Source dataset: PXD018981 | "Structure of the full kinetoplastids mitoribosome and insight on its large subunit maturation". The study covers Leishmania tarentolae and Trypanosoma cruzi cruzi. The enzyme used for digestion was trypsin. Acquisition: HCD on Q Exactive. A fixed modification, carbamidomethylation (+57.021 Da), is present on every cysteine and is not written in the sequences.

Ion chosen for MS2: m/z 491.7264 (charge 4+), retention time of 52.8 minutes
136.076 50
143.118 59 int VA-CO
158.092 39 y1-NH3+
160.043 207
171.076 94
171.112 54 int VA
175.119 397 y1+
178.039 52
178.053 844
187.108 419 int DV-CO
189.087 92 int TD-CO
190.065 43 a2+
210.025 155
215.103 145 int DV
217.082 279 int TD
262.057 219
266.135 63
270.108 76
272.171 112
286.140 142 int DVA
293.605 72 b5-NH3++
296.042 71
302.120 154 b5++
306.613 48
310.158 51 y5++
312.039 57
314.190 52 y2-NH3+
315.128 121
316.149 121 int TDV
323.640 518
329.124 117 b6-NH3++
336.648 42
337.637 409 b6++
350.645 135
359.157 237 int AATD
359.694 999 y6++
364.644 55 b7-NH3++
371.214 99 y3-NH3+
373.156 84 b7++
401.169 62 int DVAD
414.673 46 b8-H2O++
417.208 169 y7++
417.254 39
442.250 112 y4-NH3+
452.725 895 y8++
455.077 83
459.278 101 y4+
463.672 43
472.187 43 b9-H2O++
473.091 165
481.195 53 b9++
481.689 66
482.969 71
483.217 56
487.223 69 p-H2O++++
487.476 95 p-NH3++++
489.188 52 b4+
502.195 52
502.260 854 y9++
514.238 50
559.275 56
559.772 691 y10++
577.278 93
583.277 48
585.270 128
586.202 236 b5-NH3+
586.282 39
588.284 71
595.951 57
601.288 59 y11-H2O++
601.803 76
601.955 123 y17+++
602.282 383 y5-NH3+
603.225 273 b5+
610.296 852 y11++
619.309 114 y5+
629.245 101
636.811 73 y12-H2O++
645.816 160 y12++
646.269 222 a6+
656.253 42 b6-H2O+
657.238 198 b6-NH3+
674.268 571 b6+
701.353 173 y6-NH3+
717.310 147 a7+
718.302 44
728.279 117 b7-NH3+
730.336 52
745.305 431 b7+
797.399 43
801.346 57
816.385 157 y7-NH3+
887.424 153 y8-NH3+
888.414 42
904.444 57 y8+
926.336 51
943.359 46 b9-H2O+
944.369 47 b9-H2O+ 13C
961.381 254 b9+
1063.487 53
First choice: CGDRNAATDVADVCAGRR (confidence 99%)
Mods: only the fixed ones
Molecular formula: C74H126N30O29S2
Calculated mass: 1962.8748 Da
Error: +0.8 ppm
Cleavages seen: 13 of 17
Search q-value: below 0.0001
Source protein: G domain-containing protein (LtaPh_3232400, A0A640KQH9)
Position in protein: 473-490
Taxon: Leishmania tarentolae
Stretches of unproven order: G2-R4, A15-R17